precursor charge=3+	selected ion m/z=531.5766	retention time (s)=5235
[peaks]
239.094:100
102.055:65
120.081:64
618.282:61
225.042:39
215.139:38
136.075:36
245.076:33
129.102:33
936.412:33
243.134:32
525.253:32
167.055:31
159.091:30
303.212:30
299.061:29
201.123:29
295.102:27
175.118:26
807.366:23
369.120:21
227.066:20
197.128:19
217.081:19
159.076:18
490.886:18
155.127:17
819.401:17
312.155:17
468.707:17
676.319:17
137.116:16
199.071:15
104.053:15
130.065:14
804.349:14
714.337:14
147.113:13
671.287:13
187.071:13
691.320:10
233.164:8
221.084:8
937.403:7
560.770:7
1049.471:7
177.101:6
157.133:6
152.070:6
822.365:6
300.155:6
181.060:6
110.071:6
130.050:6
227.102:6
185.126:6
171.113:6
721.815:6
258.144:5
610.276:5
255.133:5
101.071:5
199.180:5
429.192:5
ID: EDIN[+0.9840]AIEMEEDKR
How sure: firm
Theoretical neutral mass: 1591.7036 Da
Mass error: +2.8 ppm
Explained intensity: 32%
Cleavages seen: 9 of 12
Taxon: Homo sapiens
Observed mass: 1591.708 Da
Residues the ladder does not order: E1-D2, E9-D11
Ion assignments:
102.055,a1
104.053,immonium M
175.118,y1
217.081,a2
227.066,b2-H2O
245.076,b2
300.155,internal-IN[+0.9840]A
303.212,y2
468.707,y7++
525.253,y8++
560.770,y9++
618.282,y10++
676.319,y5
807.366,y6
936.412,y7

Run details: Sample organism: Homo sapiens. Recorded for this sample: material: prostate tissue (FFPE radical prostatectomy); extract: whole cell protein extract, SAX fractionated; method: Super-SILAC spike-in reference, Q Exactive. The protease used was trypsin. The data were collected using HCD fragmentation.